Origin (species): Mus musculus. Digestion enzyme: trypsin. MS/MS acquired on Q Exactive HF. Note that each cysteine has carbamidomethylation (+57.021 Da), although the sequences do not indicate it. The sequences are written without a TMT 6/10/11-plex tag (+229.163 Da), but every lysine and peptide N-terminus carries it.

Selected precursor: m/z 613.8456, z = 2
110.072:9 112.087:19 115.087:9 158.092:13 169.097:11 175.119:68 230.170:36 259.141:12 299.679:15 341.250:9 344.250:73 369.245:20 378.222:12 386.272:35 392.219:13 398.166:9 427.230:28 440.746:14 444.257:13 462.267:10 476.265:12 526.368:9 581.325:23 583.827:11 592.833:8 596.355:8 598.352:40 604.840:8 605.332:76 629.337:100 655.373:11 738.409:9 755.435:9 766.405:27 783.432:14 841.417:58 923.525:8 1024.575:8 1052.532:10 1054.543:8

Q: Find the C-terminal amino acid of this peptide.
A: Arginine, R.

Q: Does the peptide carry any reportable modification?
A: No, none.

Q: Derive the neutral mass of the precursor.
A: A neutral mass of 1225.677 Da follows from (m/z − 1.00728) × 2.

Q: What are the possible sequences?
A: RPDGQPATR, 0.99

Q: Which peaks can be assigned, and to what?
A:
| m/z | ion |
|---|---|
| 112.087 | immonium R-NH3 |
| 158.092 | y1-NH3 |
| 169.097 | internal-PA |
| 175.119 | y1 |
| 230.170 | cleaved tag |
| 259.141 | y2-NH3 |
| 386.272 | b1 |
| 392.219 | b5 2+ |
| 398.166 | internal-PDGQ |
| 427.230 | y4-NH3 |
| 440.746 | b6 2+ |
| 444.257 | y4 |
| 476.265 | b7 2+ |
| 581.325 | b3-NH3 |
| 598.352 | b3 |
| 604.840 | prec-H2O 2+ |
| 605.332 | prec-NH3 2+ |
| 629.337 | y6 |
| 655.373 | b4 |
| 755.435 | a5 |
| 766.405 | b5-NH3 |
| 783.432 | b5 |
| 841.417 | y8 |